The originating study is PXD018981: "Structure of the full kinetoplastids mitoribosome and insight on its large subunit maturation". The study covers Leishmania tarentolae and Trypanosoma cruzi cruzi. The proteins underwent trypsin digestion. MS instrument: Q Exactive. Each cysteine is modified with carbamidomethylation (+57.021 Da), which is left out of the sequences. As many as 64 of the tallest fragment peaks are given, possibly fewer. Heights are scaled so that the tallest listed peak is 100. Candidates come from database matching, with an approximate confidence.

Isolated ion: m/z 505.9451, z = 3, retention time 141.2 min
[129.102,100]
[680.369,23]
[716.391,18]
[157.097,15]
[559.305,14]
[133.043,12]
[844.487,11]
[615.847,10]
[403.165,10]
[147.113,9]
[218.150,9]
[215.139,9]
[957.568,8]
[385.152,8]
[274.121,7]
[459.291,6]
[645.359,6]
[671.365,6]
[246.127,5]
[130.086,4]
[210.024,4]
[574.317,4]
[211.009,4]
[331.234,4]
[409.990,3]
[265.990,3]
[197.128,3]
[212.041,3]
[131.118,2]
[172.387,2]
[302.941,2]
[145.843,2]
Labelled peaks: y1 +K 147.113, y2 +A 218.150, y3 +L 331.234, y4 +Q 459.291, y5 +D 574.317, y6 +A 645.359, y7 +A 716.391, y8 +K 844.487, y9 +L 957.568, y10²⁺ +C 559.305, y11²⁺ +L 615.847, y12²⁺ +E 680.369, b2 +GV 157.097, y1-NH3 130.086, y12-H2O²⁺ 671.365, a2 129.102, internal-LC-CO 246.127, internal-LC 274.121, internal-ELC-H2O 385.152, internal-ELC 403.165, imm(C(cam)) 133.043
Proposed peptide: GVELCLKAADQLAK, almost certain, 99%
PTMs: only the fixed ones
Formula: C65H114N18O21S
Calculated mass: 1514.8127 Da
Mass error: +0.5 ppm
Matched intensity: 88%
Cleavages seen: 12 of 13
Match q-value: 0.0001